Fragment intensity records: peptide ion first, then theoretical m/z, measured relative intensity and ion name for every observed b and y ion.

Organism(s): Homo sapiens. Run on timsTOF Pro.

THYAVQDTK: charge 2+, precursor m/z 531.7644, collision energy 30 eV
239.114 74 b2
248.160 83 y2
363.187 15 y3
402.177 97 b3
473.214 78 b4
491.246 37 y4
572.283 100 b5
661.352 18 y6
815.368 42 b7
824.415 46 y7
916.416 34 b8

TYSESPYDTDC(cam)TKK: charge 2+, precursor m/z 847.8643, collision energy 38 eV
352.150 55 b3
481.193 31 b4
568.225 34 b5
651.313 100 y5
665.278 46 b6
867.388 34 y7
1127.504 15 y9

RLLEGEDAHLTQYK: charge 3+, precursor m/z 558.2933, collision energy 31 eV
256.663 10 b4^2
270.192 9 b2
310.176 30 y2
383.277 10 b3
395.216 39 y6^2
407.209 10 b7^2
430.735 23 y7^2
438.235 20 y3
442.727 11 b8^2
488.248 20 y8^2
511.257 59 b9^2
512.319 16 b4
539.282 21 y4
552.770 2 y9^2
567.799 10 b10^2
569.341 33 b5
581.280 5 y10^2
618.323 25 b11^2
645.802 2 y11^2
652.366 67 y5
682.352 17 b12^2
698.383 20 b6
702.344 3 y12^2
758.886 11 y13^2
763.884 8 b13^2
789.425 9 y6
813.410 100 b7
860.462 10 y7
884.447 42 b8
975.489 4 y8
1021.506 11 b9
1134.590 6 b10

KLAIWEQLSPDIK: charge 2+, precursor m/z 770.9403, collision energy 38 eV
242.186 33 b2
260.197 14 y2
313.223 43 b3
375.224 42 y3
426.307 65 b4
472.277 100 y4
559.309 69 y5
612.387 22 b5
672.393 16 y6
741.429 46 b6
800.451 30 y7
869.488 37 b7
929.494 52 y8
982.572 25 b8
1069.604 35 b9
1115.573 53 y9
1228.657 7 y10
1281.684 29 b11
1299.694 18 y11